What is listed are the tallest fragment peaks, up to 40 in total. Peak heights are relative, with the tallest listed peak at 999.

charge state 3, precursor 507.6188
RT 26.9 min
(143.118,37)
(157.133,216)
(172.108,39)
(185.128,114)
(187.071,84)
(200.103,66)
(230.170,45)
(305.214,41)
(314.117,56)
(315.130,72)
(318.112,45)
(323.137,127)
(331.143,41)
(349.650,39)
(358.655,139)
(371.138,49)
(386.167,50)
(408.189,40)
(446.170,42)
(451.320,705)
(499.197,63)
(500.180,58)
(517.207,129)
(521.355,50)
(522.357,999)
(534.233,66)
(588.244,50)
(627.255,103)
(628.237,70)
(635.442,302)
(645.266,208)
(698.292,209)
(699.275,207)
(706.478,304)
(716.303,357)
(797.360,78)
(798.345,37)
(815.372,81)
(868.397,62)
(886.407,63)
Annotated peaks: AL-CO internal at 157.133, a2 at 172.108, AL internal at 185.128, GE internal at 187.071, b2 at 200.103, tag ion at 305.214, b3-NH3 at 314.117, GEQ internal at 315.130, MGE internal at 318.112, b3 at 331.143, b4-NH3 at 371.138, GEQA internal at 386.167, MGEQ internal at 446.170, y1 at 451.320, b5-H2O at 499.197, b5-NH3 at 500.180, b5 at 517.207, y2 at 522.357, b6-H2O at 627.255, b6-NH3 at 628.237, y3 at 635.442, b6 at 645.266, b7-H2O at 698.292, b7-NH3 at 699.275, y4 at 706.478, b7 at 716.303, b8-H2O at 797.360, b8-NH3 at 798.345, b8 at 815.372, b9-H2O at 868.397, b9 at 886.407
Best candidate: QAMGEQAVALAK(tmtpro)
Probability: 0.99
Chemical formula: C59[13C]7H114N16[15N]2O20S
Monoisotopic mass: 1519.8353 Da
Bonds covered: 9 of 11
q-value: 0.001
Protein match: Propionyl-CoA carboxylase alpha chain, mitochondrial (Pcca, Q91ZA3)
Residues: 310-321
Measured neutral mass: 1519.835 Da
Stretches of unproven order: Q1-A2, G4-E5

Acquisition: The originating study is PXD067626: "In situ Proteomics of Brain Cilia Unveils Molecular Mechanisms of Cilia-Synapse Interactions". The sample originates from Mus musculus. Digest: trypsin. The fragments were produced by HCD.